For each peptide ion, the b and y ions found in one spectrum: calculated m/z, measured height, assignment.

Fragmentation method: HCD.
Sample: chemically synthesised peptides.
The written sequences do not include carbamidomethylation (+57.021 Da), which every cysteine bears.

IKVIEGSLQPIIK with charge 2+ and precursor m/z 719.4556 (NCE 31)
147.1128 14% [y1]
242.1863 78% [b2]
260.1969 19% [y2]
341.2547 61% [b3]
454.3388 12% [b4]
470.3337 70% [y4]
484.7924 4% [b9^2]
533.3188 3% [b10^2]
583.3813 11% [b5]
598.3923 9% [y5]
662.9136 43% [y12^2]
711.4763 3% [y6]
798.5084 10% [y7]
840.5189 3% [b8]
855.5298 75% [y8]
968.5775 26% [b9]
984.5724 71% [y9]
1065.6302 3% [b10]
1097.6565 97% [y10]
1178.7144 11% [b11]
1196.7249 100% [y11]
1291.7983 3% [b12]

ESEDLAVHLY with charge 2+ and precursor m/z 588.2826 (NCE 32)
182.0812 74% [y1]
217.0819 22% [b2]
295.1652 20% [y2]
432.2242 100% [y3]
531.2925 38% [y4]
602.3297 72% [y5]
715.4138 24% [y6]
830.4407 32% [y7]
959.4833 16% [y8]
1046.5153 9% [y9]

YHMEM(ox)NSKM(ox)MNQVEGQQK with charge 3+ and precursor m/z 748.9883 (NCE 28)
147.1128 7% [y1]
275.1714 2% [y2]
301.1295 100% [b2]
432.1700 21% [b3]
460.2514 20% [y4]
561.2126 4% [b4]
589.2940 25% [y5]
688.3624 17% [y6]
712.3370 3% [y12^2]
715.2720 4% [b11^2]
769.3585 4% [y13^2]
779.3013 11% [b12^2]
816.4210 9% [y7]
828.8355 9% [b13^2]
842.8762 9% [y14^2]
893.3568 10% [b14^2]
907.3975 19% [y15^2]
930.4639 11% [y8]
972.9177 98% [y16^2]
985.8968 7% [b16^2]
1037.4180 3% [b8]
1208.5398 8% [y10]

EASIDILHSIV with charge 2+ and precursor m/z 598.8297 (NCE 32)
118.0863 29% [y1]
201.0870 41% [b2]
231.1703 6% [y2]
288.1190 26% [b3]
455.2613 74% [y4]
516.2300 6% [b5]
568.3453 35% [y5]
681.4294 21% [y6]
796.4564 100% [y7]
909.5404 18% [y8]
966.4891 9% [b9]
996.5724 44% [y9]
1067.6095 6% [y10]

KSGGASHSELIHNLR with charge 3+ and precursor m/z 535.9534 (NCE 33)
175.1190 44% [y1]
216.1343 7% [b2]
270.1561 19% [y4^2]
288.2030 10% [y2]
313.1562 11% [b7^2]
326.6981 6% [y5^2]
356.6723 10% [b8^2]
383.2401 4% [y6^2]
402.2459 19% [y3]
421.1936 24% [b9^2]
447.7614 3% [y7^2]
477.7356 11% [b10^2]
488.2463 6% [b6]
491.2774 7% [y8^2]
534.2776 3% [b11^2]
539.3049 57% [y4]
559.8069 17% [y9^2]
602.8071 3% [b12^2]
603.3229 12% [y10^2]
625.3052 8% [b7]
638.8415 4% [y11^2]
652.3889 33% [y5]
659.8286 3% [b13^2]
667.3522 8% [y12^2]
695.8629 31% [y13^2]
716.3706 3% [b14^2]
739.3790 100% [y14^2]
765.4730 22% [y6]
841.3799 4% [b9]
894.5156 17% [y7]
954.4639 6% [b10]
981.5476 31% [y8]
1067.5480 3% [b11]
1118.6066 6% [y9]

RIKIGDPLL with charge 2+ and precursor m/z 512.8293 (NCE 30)
132.1019 2% [y1]
245.1860 5% [y2]
270.1924 2% [b2]
342.2387 25% [y3]
390.7400 25% [b7^2]
398.2874 4% [b3]
447.2820 100% [b8^2]
511.3715 6% [b4]
568.3929 6% [b5]
683.4199 62% [b6]
780.4727 5% [b7]
893.5567 3% [b8]

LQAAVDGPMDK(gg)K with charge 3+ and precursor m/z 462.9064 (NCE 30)
147.1128 26% [y1]
195.1290 4% [y2^2]
242.1499 100% [b2]
313.1870 44% [b3]
366.6891 88% [y5^2]
384.2242 33% [b4]
389.2507 89% [y2]
395.1998 25% [y6^2]
452.7133 8% [y7^2]
483.2926 21% [b5]
502.2475 13% [y8^2]
504.2776 82% [y3]
573.2846 7% [y10^2]
598.3195 6% [b6]
635.3181 79% [y4]
655.3409 24% [b7]
732.3709 65% [y5]
789.3923 79% [y6]
904.4193 76% [y7]
1003.4877 13% [y8]
1074.5248 5% [y9]

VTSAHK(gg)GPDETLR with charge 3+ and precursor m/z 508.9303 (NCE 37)
175.1190 12% [y1]
201.1234 9% [b2]
288.2030 3% [y2]
365.6901 3% [y6^2]
389.2507 11% [y3]
515.2698 4% [y8^2]
518.2933 25% [y4]
583.7993 33% [y9^2]
619.3178 7% [y10^2]
633.3203 8% [y5]
662.8339 12% [y11^2]
713.3577 20% [y12^2]
730.3730 21% [y6]
787.3945 100% [y7]
1029.5323 40% [y8]
1166.5913 4% [y9]

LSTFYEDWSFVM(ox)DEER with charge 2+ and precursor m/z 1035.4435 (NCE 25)
175.1190 10% [y1]
201.1234 4% [b2]
302.1711 9% [b3]
304.1616 7% [y2]
433.2041 7% [y3]
449.2395 8% [b4]
548.2311 20% [y4]
612.3028 10% [b5]
695.2665 50% [y5]
741.3454 7% [b6]
794.3349 41% [y6]
811.3274 9% [y12^2]
856.3723 20% [b7]
884.8616 10% [y13^2]
935.3854 14% [y14^2]
941.4033 51% [y7]
978.9014 4% [y15^2]
1028.4353 100% [y8]
1042.4517 15% [b8]
1129.4836 7% [b9]
1214.5146 59% [y9]
1329.5416 63% [y10]
1375.6205 2% [b11]
1458.5842 67% [y11]
1621.6475 50% [y12]
1768.7159 6% [y13]
1869.7635 1% [y14]

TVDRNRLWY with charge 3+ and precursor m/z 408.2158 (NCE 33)
182.0812 24% [y1]
201.1234 5% [b2]
368.1605 4% [y2]
371.7014 38% [b6^2]
428.2434 11% [b7^2]
454.2485 38% [y6^2]
472.2514 1% [b4]
511.7620 90% [y7^2]
521.2831 6% [b8^2]
561.2961 100% [y8^2]
637.3456 3% [y4]
751.3886 8% [y5]
855.4796 1% [b7]

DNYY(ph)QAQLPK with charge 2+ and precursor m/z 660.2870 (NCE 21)
147.1128 5% [y1]
230.0771 41% [b2]
244.1656 100% [y2]
357.2496 34% [y3]
393.1405 14% [b3]
485.3082 14% [y4]
545.7521 80% [y8^2]
556.3453 25% [y5]
602.7736 9% [y9^2]
636.1701 19% [b4]
684.4039 36% [y6]
764.2287 9% [b5]
835.2658 9% [b6]
927.4335 60% [y7]
963.3244 16% [b7]
1076.4084 47% [b8]
1090.4969 30% [y8]
1173.4612 1% [b9]

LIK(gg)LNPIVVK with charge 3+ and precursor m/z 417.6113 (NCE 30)
147.1128 50% [y1]
227.1754 19% [b2]
246.1812 44% [y2]
278.1969 82% [y5^2]
345.2496 75% [y3]
348.7238 4% [b5^2]
397.2502 5% [b6^2]
458.3337 24% [y4]
469.3133 22% [b3]
512.8293 6% [y8^2]
555.3865 100% [y5]
582.3973 16% [b4]
669.4294 14% [y6]
696.4403 30% [b5]
782.5134 7% [y7]
793.4930 4% [b6]

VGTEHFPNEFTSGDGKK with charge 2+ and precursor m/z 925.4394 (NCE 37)
147.1128 21% [y1]
157.0972 7% [b2]
258.1448 13% [b3]
275.2078 8% [y2]
332.2292 34% [y3]
447.2562 7% [y4]
504.2776 22% [y5]
506.2302 14% [b9^2]
524.2463 62% [b5]
590.2856 7% [y11^2]
591.3097 23% [y6]
671.3148 54% [b6]
692.3574 29% [y7]
839.4258 27% [y8]
968.4683 9% [y9]
1082.5112 11% [y10]
1179.5641 100% [y11]
1326.6324 23% [y12]
1463.6914 6% [y13]

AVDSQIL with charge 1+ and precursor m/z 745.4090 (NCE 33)
132.1019 14% [y1]
171.1128 72% [b2]
245.1860 14% [y2]
286.1397 100% [b3]
373.1718 52% [b4]
373.2445 5% [y3]
501.2303 67% [b5]
614.3144 25% [b6]